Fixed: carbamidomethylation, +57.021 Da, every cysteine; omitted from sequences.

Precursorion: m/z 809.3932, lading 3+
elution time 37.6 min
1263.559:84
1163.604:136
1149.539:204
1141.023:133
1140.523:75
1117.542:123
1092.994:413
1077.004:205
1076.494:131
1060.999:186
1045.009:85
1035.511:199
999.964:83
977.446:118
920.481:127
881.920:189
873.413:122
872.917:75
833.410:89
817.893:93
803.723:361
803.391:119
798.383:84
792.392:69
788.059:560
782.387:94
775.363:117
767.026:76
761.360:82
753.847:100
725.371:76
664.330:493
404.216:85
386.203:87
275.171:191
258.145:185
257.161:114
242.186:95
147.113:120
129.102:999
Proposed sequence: KLGEM[Oxidation]WSEQSAKDKQPYEQK
Assignment confidence: 0.99
Modified residues: oxidation on M5
Molecular formula: C105H164N28O36S
Theoretical neutral mass: 2425.1584 Da
Precursor error: -0.2 ppm
Explained intensity: 95%
Protein: High mobility group protein B2 (HMGB2, P26583)
Residues the ladder does not order: G3-E4, M5-W6, S7-E8, Q9-A11, P16-Y17
What each peak is: y1-H2O = 129.10; prec-CH4SO+++ = 788.06; y5 = 664.33; y18++ = 1092.99; prec-NH3+++ = 803.72; b18++ isotope = 1077.00; y19++ = 1149.54; y8 = 1035.51; y2 = 275.17; b15++ = 881.92; y18-CH4SO++ = 1061.00; y2-NH3 = 258.15; y9 = 1163.60; y19-NH3++ = 1141.02; b18++ = 1076.49; y7 = 920.48; y19-CH4SO++ = 1117.54; b15-NH3++ = 873.41; y1 = 147.11; prec-H2O+++ = 803.39; b8 = 977.45; y6-NH3 = 775.36; y2-H2O = 257.16; b13++ = 753.85; b2 = 242.19; b14++ = 817.89; y14++ = 833.41; y3-H2O = 386.20; y3 = 404.22; b11 = 1263.56; y16++ = 999.96; b6 = 761.36; y12++ = 725.37; b19++ = 1140.52; b15-H2O++ = 872.92; y6 = 792.39

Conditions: Sample from Homo sapiens. Digestion protease: trypsin. Note that fragmentation was by HCD.